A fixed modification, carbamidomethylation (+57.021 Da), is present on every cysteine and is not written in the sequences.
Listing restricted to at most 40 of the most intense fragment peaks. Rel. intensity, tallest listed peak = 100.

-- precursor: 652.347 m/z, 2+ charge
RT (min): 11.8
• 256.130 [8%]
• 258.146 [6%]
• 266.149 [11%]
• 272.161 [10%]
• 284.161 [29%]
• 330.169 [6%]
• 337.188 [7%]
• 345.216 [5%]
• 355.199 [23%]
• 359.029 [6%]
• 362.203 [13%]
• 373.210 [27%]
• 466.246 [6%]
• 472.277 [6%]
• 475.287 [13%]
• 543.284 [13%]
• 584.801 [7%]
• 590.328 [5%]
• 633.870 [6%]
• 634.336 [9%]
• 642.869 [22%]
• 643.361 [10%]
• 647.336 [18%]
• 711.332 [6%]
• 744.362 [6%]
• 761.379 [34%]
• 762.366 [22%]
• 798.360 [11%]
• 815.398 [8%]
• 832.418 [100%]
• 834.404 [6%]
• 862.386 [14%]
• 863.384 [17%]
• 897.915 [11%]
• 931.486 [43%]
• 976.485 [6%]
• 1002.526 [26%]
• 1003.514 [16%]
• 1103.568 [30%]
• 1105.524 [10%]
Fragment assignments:
- y2-NH3, 258.146
- int. TAV, 272.161
- b3-H2O, 284.161
- a4, 345.216
- b4-H2O, 355.199
- y3, 362.203
- b4, 373.210
- y9++, 466.246
- b5, 472.277
- y4, 475.287
- y11-H2O++, 543.284
- y6, 647.336
- y7, 761.379
- y8-NH3, 815.398
- y8, 832.418
- y9, 931.486
- y10, 1002.526
- y11, 1103.568
Ranked matches: {"VTTAVANGDLSQK": "99%"}
Modifications: none; Elemental formula: C54H94N16O21; Calculated monoisotopic mass: 1302.6779 Da; Explained intensity: 65%; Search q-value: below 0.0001; Observed mass: 1302.679 Da; Stretches of unproven order: V1-T2, G8-D9, S11-K13

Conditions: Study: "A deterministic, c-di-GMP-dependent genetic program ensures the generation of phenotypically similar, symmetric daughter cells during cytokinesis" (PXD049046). Source species: Myxococcus xanthus. Protein digestion was performed with trypsin. Instrument: Orbitrap Exploris 480, HCD.